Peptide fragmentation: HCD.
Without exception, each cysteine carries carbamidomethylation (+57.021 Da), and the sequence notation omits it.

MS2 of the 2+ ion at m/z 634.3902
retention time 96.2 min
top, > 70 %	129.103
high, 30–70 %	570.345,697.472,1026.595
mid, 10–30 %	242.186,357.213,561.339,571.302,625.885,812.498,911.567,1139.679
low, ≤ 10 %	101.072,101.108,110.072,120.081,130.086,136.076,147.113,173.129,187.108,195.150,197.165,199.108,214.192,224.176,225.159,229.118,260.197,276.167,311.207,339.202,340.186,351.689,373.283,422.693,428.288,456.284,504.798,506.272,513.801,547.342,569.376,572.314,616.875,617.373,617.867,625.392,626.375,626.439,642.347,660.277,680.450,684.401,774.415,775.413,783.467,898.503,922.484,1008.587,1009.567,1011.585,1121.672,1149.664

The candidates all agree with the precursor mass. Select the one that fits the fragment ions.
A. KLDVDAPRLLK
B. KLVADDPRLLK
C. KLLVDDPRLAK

The answer is A. A count of matched b and y ions gives 19 for A, 14 for B and 10 for C.

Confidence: near certain, 99%
Ion assignments:
m/z 101.108: a1
m/z 129.103: y1-H2O
m/z 130.086: y1-NH3
m/z 147.113: y1
m/z 214.192: a2
m/z 224.176: b2-H2O
m/z 225.159: b2-NH3
m/z 229.118: int(LD)
m/z 242.186: b2
m/z 260.197: y2
m/z 339.202: b3-H2O
m/z 340.186: b3-NH3
m/z 357.213: b3
m/z 373.283: y3
m/z 428.288: a4
m/z 456.284: b4
m/z 504.798: b9++
m/z 513.801: y9++
m/z 561.339: b10++
m/z 570.345: y10++
m/z 625.392: parent-H2O++
m/z 625.885: parent-NH3++
m/z 626.439: y5
m/z 642.347: b6
m/z 680.450: y6-NH3
m/z 697.472: y6
m/z 812.498: y7
m/z 911.567: y8
m/z 1008.587: b9
m/z 1009.567: y9-NH3
m/z 1026.595: y9
m/z 1121.672: b10
m/z 1139.679: y10